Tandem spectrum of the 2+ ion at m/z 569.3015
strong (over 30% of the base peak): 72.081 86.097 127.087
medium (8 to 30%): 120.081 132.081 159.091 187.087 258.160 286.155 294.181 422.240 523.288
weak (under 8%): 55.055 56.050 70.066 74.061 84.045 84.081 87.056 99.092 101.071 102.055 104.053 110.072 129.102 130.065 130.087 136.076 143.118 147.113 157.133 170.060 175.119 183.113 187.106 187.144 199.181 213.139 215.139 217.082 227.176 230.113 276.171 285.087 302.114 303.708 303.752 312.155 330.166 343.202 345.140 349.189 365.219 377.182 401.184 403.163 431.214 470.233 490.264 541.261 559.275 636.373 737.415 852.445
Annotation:
72.081: imm(V)
74.061: imm(T)
84.081: imm(K-NH3)
86.097: imm(L/I)
120.081: imm(F)
129.102: y1-H2O
130.087: y1-NH3
147.113: y1
159.091: imm(W)
187.144: internal TI-CO
215.139: internal TI
217.082: internal DT
230.113: internal TGA
258.160: a2
276.171: y2-H2O
286.155: b2
294.181: y2
302.114: internal WD
312.155: internal DTI-H2O
330.166: internal DTI
365.219: y3
377.182: internal TGAF
401.184: b3
403.163: internal WDT
422.240: y4
431.214: internal DTIT
523.288: y5
636.373: y6
737.415: y7
852.445: y8
Suggested sequence: VWDTITGAFK - 0.99
Modifications: none
Chemical formula: C54H80N12O15
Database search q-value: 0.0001
Precursor neutral mass: 1136.588 Da
Order not shown by the fragments: V1-W2

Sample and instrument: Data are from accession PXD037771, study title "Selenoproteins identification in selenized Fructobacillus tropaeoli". The sample derives from Fructobacillus tropaeoli. Experimental condition: strain: CRL 2034; material: cell-free extract; medium: MRSf; time: 24 h growth; extract: size-exclusion chromatography selenium peak fraction, trypsin digest. Digest: trypsin. Precursors were fragmented using HCD; instrument: Q Exactive HF.